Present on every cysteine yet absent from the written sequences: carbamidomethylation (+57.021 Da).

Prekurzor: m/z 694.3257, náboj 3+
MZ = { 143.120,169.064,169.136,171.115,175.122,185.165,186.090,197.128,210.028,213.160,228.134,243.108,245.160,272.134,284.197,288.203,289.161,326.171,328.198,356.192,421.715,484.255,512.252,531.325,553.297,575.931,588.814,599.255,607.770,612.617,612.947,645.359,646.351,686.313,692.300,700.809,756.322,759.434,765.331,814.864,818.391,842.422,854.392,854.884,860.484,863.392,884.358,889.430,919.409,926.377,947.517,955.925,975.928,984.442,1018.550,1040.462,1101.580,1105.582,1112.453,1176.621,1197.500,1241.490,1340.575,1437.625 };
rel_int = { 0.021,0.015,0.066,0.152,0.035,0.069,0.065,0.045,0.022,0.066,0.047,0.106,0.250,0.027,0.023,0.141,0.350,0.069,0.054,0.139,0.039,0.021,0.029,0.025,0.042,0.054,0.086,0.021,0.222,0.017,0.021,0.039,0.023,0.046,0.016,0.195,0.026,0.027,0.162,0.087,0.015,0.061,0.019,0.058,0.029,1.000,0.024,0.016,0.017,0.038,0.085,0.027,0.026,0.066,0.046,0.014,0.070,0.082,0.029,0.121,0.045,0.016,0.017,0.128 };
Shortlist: {"LGGQPVEWPCDRPQGDNR": "confident, 99%"}
Formula: C87H133N29O29S
Calculated mass: 2079.9545 Da
Error: +0.4 ppm
Matched intensity: 63%
Cleavages seen: 11 of 17
Protein's organism: Pseudomonas aeruginosa
Residues whose order the peaks leave open: P9-D11, R12-D16
Explained peaks: 863.392 -> y14++, 289.161 -> y2, 607.770 -> y10++, 700.809 -> y11++, 765.331 -> y12++, 171.115 -> b2, 356.192 -> b4, 243.108 -> int(GGQ), 814.864 -> y13++, 326.171 -> int(PVE), 984.442 -> y17++, 842.422 -> y7, 854.884 -> y14-NH3++, 328.198 -> a4, 228.134 -> b3, 197.128 -> int(PV), 1197.500 -> y10-NH3, 421.715 -> y7++, 175.122 -> y1, 512.252 -> int(PVEW), 955.925 -> y16++, 272.134 -> y2-NH3, 975.928 -> y17-NH3++, 756.322 -> y12-H2O++, 143.120 -> a2, 599.255 -> y10-NH3++, 854.392 -> y14-H2O++, 692.300 -> y11-NH3++
Looks chimeric with: VLASASTLDKDLR, charge 2, m/z 694.89; its peaks: 213.160 -> b2, 284.197 -> b3, 288.203 -> y2, 531.325 -> y4, 646.351 -> y5, 759.434 -> y6, 860.484 -> y7, 947.517 -> y8, 1018.550 -> y9, 1101.580 -> b11, 1105.582 -> y10, 1176.621 -> y11

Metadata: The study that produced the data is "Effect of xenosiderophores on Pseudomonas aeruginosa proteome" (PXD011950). The sample derives from Pseudomonas aeruginosa PAO1. The sample: strain: PAO1; material: cell lysate; medium: iron-starvation medium. Peptides were generated by digestion with trypsin. For these measurements the instrument was Q Exactive.